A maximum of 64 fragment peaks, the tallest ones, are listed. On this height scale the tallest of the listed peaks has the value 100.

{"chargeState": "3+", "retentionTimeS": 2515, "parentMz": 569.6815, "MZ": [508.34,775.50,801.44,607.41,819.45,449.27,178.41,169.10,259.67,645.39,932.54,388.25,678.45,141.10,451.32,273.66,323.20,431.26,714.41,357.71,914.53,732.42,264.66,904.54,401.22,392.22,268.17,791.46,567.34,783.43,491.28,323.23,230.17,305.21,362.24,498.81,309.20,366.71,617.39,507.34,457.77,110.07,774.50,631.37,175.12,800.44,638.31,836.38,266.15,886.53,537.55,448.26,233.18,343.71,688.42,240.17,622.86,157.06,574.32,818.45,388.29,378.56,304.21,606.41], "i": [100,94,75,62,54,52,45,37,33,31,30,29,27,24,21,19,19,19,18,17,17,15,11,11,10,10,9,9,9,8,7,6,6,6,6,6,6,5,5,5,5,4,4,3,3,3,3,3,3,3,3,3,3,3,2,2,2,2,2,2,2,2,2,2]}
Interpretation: [TMTpro]-GSPVSSLPAVGK[TMTpro] 99%
Mods: a TMTpro tag on the N-terminus and a TMTpro tag on K12 | Theoretical neutral mass: 1706.0224 Da | Precursor mass error: +0.2 ppm | Matched intensity: 72% | Bond coverage: 10 of 11 | Species: Homo sapiens | Neutral mass: 1706.023 Da
Peak identities: 451.32 [y1], 508.34 [y2], 607.41 [y3], 304.21 [y3^2], 678.45 [y4], 775.50 [y5], 388.25 [y5^2], 362.24 [b1], 449.27 [b2], 645.39 [b4], 732.42 [b5], 819.45 [b6], 932.54 [b7], 431.26 [b2-H2O], 714.41 [b5-H2O], 801.44 [b6-H2O], 914.53 [b7-H2O], 617.39 [a4], 791.46 [a6], 904.54 [a7], 141.10 [int PA-CO], 169.10 [int PA], 268.17 [int PAV], 305.21 [tag ion]

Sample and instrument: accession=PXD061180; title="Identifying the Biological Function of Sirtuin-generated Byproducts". The specimen is from Homo sapiens. Digestion of the proteins employed trypsin. Fragmentation by HCD; spectra measured on Orbitrap Fusion Lumos.